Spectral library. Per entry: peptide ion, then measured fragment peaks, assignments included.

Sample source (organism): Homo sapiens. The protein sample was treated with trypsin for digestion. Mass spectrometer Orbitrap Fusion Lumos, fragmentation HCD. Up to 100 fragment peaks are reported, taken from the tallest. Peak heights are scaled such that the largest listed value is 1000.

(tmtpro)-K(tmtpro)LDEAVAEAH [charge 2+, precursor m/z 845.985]
ion 110.072: 228 = Imm-H,
ion 156.077: 800 = y1,
ion 178.402: 18,
ion 178.408: 325,
ion 181.108: 16,
ion 209.103: 81 = y2-H2O,
ion 227.114: 402 = y2,
ion 230.170: 85,
ion 232.177: 19,
ion 233.180: 25,
ion 305.215: 26 = cleaved tag,
ion 338.146: 82 = y3-H2O,
ion 356.157: 102 = y3,
ion 369.262: 13,
ion 425.805: 19,
ion 427.194: 203 = y4,
ion 482.816: 15,
ion 483.318: 181,
ion 526.262: 40 = y5,
ion 533.842: 19,
ion 547.840: 138,
ion 569.361: 80,
ion 583.358: 474 = b5(2+),
ion 597.299: 40 = y6,
ion 618.895: 103,
ion 632.395: 14,
ion 632.893: 582 = b6(2+),
ion 654.413: 32,
ion 667.910: 17,
ion 668.411: 583 = b7(2+),
ion 708.332: 18 = y7-H2O,
ion 709.523: 18 = a1,
ion 718.935: 125,
ion 723.927: 18 = b8-H2O(2+),
ion 726.342: 59 = y7,
ion 732.435: 14,
ion 732.933: 1000 = b8(2+),
ion 737.518: 134 = b1,
ion 754.454: 42,
ion 759.445: 19 = b9-H2O(2+),
ion 768.451: 565 = b9(2+),
ion 777.456: 35,
ion 804.494: 18,
ion 805.491: 18,
ion 810.511: 27,
ion 822.984: 16,
ion 836.980: 89 = parent-H2O(2+),
ion 841.370: 25 = y8,
ion 850.601: 64 = b2,
ion 867.627: 17,
ion 933.537: 17,
ion 939.555: 16,
ion 954.453: 52 = y9,
ion 965.629: 213 = b3,
ion 1004.576: 21,
ion 1005.570: 25,
ion 1009.585: 14,
ion 1010.592: 35,
ion 1066.677: 32 = a4,
ion 1094.671: 127 = b4,
ion 1103.641: 39,
ion 1104.640: 49,
ion 1107.651: 33,
ion 1109.658: 47,
ion 1137.713: 46 = a5,
ion 1165.708: 252 = b5,
ion 1174.674: 19,
ion 1175.679: 32,
ion 1178.685: 24,
ion 1179.691: 25,
ion 1180.695: 27,
ion 1235.694: 19,
ion 1236.783: 69 = a6,
ion 1264.777: 278 = b6,
ion 1302.731: 19,
ion 1303.722: 61,
ion 1306.728: 33,
ion 1307.732: 44,
ion 1309.739: 54,
ion 1335.815: 156 = b7,
ion 1374.759: 45,
ion 1375.756: 58,
ion 1378.764: 32,
ion 1379.771: 37,
ion 1380.773: 60,
ion 1386.751: 21,
ion 1436.860: 54 = a8,
ion 1461.800: 29,
ion 1464.857: 288 = b8,
ion 1507.901: 20,
ion 1512.812: 29,
ion 1516.823: 18,
ion 1517.831: 22,
ion 1528.833: 35,
ion 1529.828: 131,
ion 1530.825: 148,
ion 1533.836: 99,
ion 1534.839: 107,
ion 1535.871: 212,
ion 1536.847: 115
Est. probability: 99%

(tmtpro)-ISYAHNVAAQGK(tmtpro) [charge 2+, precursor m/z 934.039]
ion 149.547: 1000,
ion 178.409: 72,
ion 418.298: 12 = b1,
ion 508.341: 13 = y2,
ion 707.437: 10 = y4,
ion 739.430: 15 = b4,
ion 778.474: 15 = y5,
ion 826.452: 12,
ion 990.532: 14 = b6,
ion 991.584: 10 = y7,
ion 1089.599: 12 = b7,
ion 1160.636: 11 = b8,
ion 1706.930: 10,
ion 1711.948: 11
Est. probability: 90%